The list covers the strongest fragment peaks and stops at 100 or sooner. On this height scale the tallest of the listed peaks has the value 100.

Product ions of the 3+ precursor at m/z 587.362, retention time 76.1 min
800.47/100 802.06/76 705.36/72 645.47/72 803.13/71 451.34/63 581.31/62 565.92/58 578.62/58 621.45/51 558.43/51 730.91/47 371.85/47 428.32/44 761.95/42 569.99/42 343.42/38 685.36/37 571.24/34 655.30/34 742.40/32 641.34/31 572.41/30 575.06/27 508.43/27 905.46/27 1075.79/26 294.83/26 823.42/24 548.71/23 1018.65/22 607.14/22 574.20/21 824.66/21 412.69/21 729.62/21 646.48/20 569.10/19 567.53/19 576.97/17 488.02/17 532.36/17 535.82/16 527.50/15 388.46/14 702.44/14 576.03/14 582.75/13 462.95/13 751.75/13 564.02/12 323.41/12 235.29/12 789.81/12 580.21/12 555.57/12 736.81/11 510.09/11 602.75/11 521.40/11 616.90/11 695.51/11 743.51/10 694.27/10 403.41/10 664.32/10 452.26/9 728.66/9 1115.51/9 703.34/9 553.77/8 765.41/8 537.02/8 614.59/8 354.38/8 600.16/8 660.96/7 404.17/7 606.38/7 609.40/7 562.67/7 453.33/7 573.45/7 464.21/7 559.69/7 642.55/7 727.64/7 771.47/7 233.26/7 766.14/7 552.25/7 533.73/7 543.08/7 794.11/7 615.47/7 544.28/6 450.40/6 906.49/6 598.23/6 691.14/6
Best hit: [TMTpro]-NLLPYLGPHK[TMTpro]
Certainty: 99%
Not ruled out: none close
Modified residues: a TMTpro tag on the N-terminus and a TMTpro tag on K10
Molecular formula: C71[13C]14H136N16[15N]4O19
Explained intensity: 25%
Bonds covered: 6 of 9
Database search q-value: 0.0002
Protein: Ras GTPase-activating protein 2 (RASA2, Q15283)
Position in protein: 49-58
Precursor neutral mass: 1759.064 Da
What each peak is:
y2²⁺: 294.83
y5²⁺: 428.32
y1: 451.34
y1 13C: 452.26
y6²⁺ or b6²⁺: 510.09
b2: 532.36
y7²⁺: 558.43
p-H2O³⁺: 581.31
b3: 645.47
b3 13C: 646.48
b9²⁺: 655.30
y3: 685.36
y4 or b4: 742.40
b5: 905.46
b5 13C: 906.49
y6 or b6: 1018.65
y7: 1115.51

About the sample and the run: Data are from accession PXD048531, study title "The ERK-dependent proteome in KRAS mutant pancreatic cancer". organism=Homo sapiens. Conditions of this sample: material: cultured cells; health: pancreatic ductal adenocarcinoma (KRAS mutant); extract: total peptides (global proteome); multiplexed conditions: SCH772984 1 uM vs vehicle (DMSO), 1 h and 24 h; fraction: 8. Proteolysis was carried out with trypsin. Note that the data were acquired on Orbitrap Fusion Lumos with CID fragmentation. The fragment scans are low resolution (about ±0.5 m/z).